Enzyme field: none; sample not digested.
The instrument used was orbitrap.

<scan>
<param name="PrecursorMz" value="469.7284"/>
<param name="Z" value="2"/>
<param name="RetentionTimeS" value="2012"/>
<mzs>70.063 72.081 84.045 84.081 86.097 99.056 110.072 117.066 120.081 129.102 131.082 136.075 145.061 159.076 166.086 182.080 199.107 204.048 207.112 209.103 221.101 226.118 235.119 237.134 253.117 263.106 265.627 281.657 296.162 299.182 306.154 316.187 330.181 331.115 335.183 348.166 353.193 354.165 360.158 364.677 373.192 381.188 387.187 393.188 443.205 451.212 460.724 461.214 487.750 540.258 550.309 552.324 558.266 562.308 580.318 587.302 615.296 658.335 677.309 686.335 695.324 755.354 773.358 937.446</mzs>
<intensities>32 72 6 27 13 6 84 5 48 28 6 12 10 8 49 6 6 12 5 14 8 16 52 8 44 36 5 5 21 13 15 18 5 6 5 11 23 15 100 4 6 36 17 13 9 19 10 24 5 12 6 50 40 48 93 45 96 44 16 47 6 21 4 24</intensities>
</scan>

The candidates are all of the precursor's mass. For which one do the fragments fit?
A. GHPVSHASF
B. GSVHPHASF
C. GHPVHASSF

Chosen: B (GSVHPHASF). Matches among the b and y ions: 7 for A, 11 for B and 5 for C.

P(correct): 99%
Ion assignments: 72.081 immonium V, 110.072 immonium H, 117.066 a2, 120.081 immonium F, 131.082 int(AS-CO), 145.061 b2, 159.076 int(AS), 166.086 y1, 209.103 int(HA), 226.118 b3-H2O, 235.119 int(HP), 237.134 int(VH), 253.117 y2, 306.154 int(PHA), 348.166 y6++, 353.193 a4, 381.188 b4, 387.187 b8++, 393.188 int(PHAS), 443.205 y4-H2O, 460.724 parent-H2O++, 461.214 y4, 540.258 y5-H2O, 558.266 y5, 587.302 a6, 615.296 b6, 677.309 y6-H2O, 686.335 b7, 695.324 y6, 755.354 b8-H2O